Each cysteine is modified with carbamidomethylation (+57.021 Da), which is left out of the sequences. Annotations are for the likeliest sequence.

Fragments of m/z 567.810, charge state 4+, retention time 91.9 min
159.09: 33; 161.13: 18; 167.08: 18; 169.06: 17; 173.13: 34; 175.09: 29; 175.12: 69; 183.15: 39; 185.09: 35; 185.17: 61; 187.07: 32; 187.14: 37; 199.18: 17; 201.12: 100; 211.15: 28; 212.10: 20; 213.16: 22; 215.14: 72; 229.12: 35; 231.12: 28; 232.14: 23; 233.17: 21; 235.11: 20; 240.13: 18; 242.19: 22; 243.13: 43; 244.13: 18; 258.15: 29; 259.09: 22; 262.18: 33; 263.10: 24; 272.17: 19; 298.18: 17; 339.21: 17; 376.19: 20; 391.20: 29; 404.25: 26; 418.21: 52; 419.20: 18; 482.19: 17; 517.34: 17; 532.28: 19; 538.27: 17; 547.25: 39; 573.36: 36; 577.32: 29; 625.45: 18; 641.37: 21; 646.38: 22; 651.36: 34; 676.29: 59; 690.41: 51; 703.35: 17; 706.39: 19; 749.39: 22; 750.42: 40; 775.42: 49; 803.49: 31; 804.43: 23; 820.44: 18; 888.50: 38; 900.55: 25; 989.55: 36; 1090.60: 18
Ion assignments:
* 775.42 = y6
* 750.42 = b6
* 888.50 = y7
* 989.55 = y8
* 651.36 = b5
* 258.15 = y2-H2O
* 391.20 = b3
* 404.25 = y3
* 646.38 = y5
* 1090.60 = y9
* 517.34 = y4
* 703.35 = y12²⁺
* 538.27 = b4
Rank 1: FKDFIVLEGETTIEEIKEK
Match confidence: 99%
Runners-up: none in contention
Modifications: none; Formula: C104H166N22O34; Bond coverage: 12 of 18; Precursor neutral mass: 2267.211 Da

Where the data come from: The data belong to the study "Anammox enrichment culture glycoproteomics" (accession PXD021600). The study covers Candidatus Kuenenia stuttgartensis and Candidatus Brocadia sapporoensis. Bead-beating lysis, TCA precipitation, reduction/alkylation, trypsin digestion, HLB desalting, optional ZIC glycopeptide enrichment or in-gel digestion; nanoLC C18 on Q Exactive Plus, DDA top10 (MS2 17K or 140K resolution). Sample conditions: material: enrichment culture biomass. Cleavage enzyme: trypsin. Fragmentation method: HCD.